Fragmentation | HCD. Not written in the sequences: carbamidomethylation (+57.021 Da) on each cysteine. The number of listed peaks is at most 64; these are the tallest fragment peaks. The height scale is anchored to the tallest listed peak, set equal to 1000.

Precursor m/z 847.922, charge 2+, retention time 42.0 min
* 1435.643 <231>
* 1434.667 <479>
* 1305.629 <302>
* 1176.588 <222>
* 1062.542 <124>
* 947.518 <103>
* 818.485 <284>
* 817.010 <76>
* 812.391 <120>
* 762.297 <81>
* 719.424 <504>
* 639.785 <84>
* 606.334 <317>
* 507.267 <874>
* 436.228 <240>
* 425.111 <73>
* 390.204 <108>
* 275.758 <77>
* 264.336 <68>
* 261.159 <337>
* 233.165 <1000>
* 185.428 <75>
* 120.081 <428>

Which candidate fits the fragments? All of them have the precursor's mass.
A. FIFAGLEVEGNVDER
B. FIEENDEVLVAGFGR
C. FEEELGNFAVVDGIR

The answer is B. Matching b and y ions: 2 for A, 12 for B and 0 for C.

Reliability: 99%
Matched peaks:
mz,ion
436.228,y4
507.267,y5
606.334,y6
719.424,y7
818.485,y8
947.518,y9
1062.542,y10
1176.588,y11
1305.629,y12
1434.667,y13
261.159,b2
390.204,b3
233.165,a2
120.081,Imm-F